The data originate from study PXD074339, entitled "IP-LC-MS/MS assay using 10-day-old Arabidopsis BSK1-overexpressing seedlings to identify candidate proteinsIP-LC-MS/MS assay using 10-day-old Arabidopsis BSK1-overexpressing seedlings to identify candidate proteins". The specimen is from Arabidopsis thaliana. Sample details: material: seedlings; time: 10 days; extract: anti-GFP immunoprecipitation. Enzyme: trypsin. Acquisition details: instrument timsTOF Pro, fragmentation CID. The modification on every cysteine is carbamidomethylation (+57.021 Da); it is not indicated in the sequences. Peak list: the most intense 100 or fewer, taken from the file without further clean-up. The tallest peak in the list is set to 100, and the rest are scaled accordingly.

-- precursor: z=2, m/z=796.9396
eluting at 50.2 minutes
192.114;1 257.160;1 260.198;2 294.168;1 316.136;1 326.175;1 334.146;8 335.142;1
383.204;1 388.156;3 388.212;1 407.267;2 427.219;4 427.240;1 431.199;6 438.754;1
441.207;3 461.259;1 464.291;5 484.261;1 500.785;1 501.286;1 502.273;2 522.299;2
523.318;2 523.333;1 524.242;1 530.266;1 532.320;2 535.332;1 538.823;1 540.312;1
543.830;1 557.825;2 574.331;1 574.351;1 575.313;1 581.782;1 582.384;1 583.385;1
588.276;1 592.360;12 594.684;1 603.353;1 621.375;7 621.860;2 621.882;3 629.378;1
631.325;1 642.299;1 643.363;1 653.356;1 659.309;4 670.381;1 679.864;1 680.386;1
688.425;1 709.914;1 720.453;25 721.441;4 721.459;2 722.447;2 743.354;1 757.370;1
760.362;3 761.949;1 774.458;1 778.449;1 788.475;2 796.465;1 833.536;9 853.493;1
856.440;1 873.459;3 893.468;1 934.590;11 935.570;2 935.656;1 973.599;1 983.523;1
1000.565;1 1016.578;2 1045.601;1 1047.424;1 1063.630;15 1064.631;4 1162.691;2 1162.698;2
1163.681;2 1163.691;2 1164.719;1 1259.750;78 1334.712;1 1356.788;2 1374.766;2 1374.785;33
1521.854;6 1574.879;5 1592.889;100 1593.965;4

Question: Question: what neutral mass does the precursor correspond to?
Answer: It is 1591.865 Da, since (m/z − 1.00728) × 2 gives that value.

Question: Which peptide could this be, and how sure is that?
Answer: AFDPVETIKQGFIK
P(correct): 99%
Runners-up: n/a

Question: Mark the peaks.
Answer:
y2 260.198
y3 407.267
y4 464.291
y5 592.360
y6 720.453
y7 833.536
y8 934.590
y9 1063.630
y9^2 532.320
y10 1162.691
y11 1259.750
y12 1374.766
y13 1521.854
b3 334.146
b4 431.199
b5 530.266
b6 659.309
b7 760.362
b8 873.459
y5-NH3 575.313
y9-H2O 1045.601
y9-H2O^2 523.318
y11-H2O^2 621.375
y11-NH3^2 621.860
y12-H2O 1356.788
b3-H2O 316.136
b9-H2O 983.523
a5 502.273
precursor 1592.889
internal-PVE 326.175
internal-DPVE 441.207
internal-KQGF 461.259
internal-PVETI 540.312
y11-H2O^2+i 621.882
y6+i 721.459
y9+i 1064.631
y10+i 1163.691

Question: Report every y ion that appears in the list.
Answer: y2, y3, y4, y5, y6, y7, y8, y9, y10, y11, y12 and y13.

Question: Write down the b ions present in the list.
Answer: b3, b4, b5, b6, b7 and b8.